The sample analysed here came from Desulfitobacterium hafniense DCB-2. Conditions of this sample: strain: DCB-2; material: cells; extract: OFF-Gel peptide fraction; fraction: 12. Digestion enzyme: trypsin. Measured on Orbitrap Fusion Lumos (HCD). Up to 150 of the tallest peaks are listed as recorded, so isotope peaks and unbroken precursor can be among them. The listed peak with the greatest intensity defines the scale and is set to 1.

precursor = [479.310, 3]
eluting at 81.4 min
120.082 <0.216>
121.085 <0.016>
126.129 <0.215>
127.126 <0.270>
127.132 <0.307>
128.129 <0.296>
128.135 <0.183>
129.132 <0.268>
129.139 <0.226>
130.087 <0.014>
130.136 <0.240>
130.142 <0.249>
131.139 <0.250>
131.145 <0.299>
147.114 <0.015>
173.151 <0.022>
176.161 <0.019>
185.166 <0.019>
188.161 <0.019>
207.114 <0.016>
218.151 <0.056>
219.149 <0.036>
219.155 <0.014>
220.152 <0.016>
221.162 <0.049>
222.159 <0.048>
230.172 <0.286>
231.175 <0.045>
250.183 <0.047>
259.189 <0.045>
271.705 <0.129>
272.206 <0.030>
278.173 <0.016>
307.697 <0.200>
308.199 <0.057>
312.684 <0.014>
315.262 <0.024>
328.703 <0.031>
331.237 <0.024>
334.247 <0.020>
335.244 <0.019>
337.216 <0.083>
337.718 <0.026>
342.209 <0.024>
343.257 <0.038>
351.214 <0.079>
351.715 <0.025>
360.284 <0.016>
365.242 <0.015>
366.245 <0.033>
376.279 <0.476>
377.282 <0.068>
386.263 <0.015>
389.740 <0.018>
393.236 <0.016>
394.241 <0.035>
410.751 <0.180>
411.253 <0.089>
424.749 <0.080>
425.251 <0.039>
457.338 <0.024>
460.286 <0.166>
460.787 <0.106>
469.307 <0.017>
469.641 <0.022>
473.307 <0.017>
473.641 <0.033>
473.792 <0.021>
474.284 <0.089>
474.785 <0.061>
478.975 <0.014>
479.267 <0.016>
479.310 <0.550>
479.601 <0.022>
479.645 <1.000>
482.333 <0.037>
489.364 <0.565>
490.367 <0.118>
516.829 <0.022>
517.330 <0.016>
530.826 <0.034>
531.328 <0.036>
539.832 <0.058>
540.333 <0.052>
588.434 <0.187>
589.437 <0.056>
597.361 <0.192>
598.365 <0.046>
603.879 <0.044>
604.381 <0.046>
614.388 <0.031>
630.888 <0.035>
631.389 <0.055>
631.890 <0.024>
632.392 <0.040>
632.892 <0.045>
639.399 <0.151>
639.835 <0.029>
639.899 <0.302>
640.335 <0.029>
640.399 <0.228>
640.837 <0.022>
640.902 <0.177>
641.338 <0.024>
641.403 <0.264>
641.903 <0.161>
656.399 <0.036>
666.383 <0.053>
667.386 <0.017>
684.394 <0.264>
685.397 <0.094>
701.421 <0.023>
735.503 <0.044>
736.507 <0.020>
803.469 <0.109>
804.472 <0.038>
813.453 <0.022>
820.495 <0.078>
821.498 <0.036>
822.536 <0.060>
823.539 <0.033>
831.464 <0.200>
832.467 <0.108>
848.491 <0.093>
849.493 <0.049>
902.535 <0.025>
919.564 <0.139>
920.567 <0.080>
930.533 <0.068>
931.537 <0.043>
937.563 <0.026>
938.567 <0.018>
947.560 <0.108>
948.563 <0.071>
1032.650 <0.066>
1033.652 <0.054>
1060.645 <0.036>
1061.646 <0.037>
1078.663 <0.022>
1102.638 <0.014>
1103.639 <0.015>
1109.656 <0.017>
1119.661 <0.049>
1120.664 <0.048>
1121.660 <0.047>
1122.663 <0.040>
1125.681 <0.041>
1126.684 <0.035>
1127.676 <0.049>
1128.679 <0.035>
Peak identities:
376.279	y1
489.364	y2
588.434	y3
735.503	y4
822.536	y5
937.563	y6
343.257	b1
250.183	b2^2
614.388	b3
307.697	b3^2
701.421	b4
351.214	b4^2
848.491	b5
424.749	b5^2
947.560	b6
474.284	b6^2
1060.645	b7
530.826	b7^2
482.333	b2-17
597.361	b3-17
684.394	b4-17
342.209	b4-18^2
831.464	b5-17
930.533	b6-17
315.262	a1
820.495	a5
919.564	a6
1032.650	a7
473.307	precursor-18^3
479.310	precursor^3
120.082	immonium F
230.172	tag ion
126.129	reporter
127.126	reporter
127.132	reporter
128.129	reporter
128.135	reporter
129.132	reporter
129.139	reporter
130.136	reporter
130.142	reporter
131.139	reporter
131.145	reporter
121.085	immonium F iso1
231.175	tag ion iso1
308.199	b3^2 iso1
351.715	b4^2 iso1
377.282	y1 iso1
425.251	b5^2 iso1
474.785	b6^2 iso1
490.367	y2 iso1
531.328	b7^2 iso1
589.437	y3 iso1
598.365	b3-17 iso1
685.397	b4-17 iso1
736.507	y4 iso1
821.498	a5 iso1
823.539	y5 iso1
832.467	b5-17 iso1
849.493	b5 iso1
920.567	a6 iso1
931.537	b6-17 iso1
938.567	y6 iso1
948.563	b6 iso1
1033.652	a7 iso1
1061.646	b7 iso1
Best candidate: [+229.1629]-LRDSFVIK[+229.1629] (99%)
Mods: a TMT 6/10/11-plex tag on the N-terminus and a TMT 6/10/11-plex tag on K8
Monoisotopic mass: 1434.8964 Da
Matched intensity: 62%
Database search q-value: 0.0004
From protein: Electron-transferring-flavoprotein dehydrogenase (Dhaf_2774, B8FX79)
Position in protein: 350-357
Protein's organism: Desulfitobacterium hafniense
Neutral mass: 1434.908 Da
Order taken from the database: none